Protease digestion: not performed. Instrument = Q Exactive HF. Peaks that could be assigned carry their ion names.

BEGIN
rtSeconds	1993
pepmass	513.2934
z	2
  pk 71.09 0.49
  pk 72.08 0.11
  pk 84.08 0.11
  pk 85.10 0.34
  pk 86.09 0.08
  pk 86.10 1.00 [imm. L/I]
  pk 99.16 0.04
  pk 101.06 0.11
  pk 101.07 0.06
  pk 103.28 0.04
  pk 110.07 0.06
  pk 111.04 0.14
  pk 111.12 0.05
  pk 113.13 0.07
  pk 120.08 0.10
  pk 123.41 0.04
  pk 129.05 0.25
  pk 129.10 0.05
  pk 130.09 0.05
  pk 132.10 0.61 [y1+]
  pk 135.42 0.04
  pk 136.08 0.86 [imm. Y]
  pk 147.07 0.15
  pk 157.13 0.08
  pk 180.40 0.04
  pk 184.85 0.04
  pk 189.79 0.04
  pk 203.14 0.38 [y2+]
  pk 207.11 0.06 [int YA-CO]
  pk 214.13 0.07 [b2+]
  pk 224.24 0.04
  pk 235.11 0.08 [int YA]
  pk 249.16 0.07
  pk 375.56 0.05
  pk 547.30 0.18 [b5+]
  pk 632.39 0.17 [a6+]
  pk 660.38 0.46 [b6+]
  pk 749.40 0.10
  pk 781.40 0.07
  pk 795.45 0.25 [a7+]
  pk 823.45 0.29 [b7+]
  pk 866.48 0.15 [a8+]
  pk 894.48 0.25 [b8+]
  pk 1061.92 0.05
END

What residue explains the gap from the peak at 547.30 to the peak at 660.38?
Between the peaks lies a gap of 113.08, matching leucine or isoleucine (L/I), for which the residue mass is 113.08.

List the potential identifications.
GRIGYIYAL
Confidence: 99%